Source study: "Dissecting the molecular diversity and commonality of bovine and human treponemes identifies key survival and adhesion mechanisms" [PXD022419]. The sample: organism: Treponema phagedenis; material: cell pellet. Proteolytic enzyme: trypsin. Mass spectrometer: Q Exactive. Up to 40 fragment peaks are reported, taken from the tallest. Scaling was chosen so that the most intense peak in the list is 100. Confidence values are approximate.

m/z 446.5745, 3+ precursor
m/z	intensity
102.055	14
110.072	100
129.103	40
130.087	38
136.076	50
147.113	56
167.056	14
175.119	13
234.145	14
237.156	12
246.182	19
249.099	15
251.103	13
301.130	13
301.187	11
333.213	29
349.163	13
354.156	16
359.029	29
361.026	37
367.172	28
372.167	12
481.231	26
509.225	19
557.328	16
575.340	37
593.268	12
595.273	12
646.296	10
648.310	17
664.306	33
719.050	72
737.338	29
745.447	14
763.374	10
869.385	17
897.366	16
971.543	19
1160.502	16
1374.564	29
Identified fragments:
147.113 y1 +K
246.182 y2 +V
333.213 y3 +S
575.340 y5 +EI
745.447 y7 +AV
971.543 y9 +PE
367.172 b3 +TQH
593.268 b5 +PE
664.306 b6 +A
763.374 b7 +V
129.103 y1-H2O
130.087 y1-NH3
557.328 y5-H2O
349.163 b3-H2O
646.296 b6-H2O
102.055 imm E
110.072 imm H
Proposed sequence: TQHPEAVEISVK
Certainty: 99%
Precursor error: +2.2 ppm
Measured neutral mass: 1336.702 Da
Another precursor seems to contribute: HYAHIDC[Carbamidomethyl]PGHADYVK (4+), giving b2 301.130, b3 372.167, b4 509.225, b6 737.338, b7 897.366, b12 1374.564